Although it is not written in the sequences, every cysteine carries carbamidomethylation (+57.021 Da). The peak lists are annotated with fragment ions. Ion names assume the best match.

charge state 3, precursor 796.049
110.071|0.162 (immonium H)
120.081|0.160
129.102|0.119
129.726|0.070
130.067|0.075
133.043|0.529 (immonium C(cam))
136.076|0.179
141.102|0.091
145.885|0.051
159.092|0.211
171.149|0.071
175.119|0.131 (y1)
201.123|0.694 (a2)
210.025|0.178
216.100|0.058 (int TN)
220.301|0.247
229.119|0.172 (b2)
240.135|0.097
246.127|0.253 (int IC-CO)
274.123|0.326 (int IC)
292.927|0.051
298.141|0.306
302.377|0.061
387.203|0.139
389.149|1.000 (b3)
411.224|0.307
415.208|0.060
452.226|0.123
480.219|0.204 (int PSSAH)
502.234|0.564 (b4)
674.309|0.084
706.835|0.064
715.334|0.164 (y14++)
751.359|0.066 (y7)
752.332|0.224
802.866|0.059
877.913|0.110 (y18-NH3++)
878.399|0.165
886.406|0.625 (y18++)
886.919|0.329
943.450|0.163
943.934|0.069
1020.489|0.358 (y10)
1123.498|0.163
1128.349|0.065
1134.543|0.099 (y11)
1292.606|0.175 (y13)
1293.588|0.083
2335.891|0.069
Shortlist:
#1 DICLIPSSAHGTNPATASMVGMR (90%)
Mods: only the fixed ones | Backbone bonds with an ion: 10 of 22 | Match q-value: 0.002

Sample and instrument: The sample was digested using trypsin. The measurements were made on Orbitrap Fusion. Processing: isotope clusters collapsed and converted to charge 1; other peaks left as measured.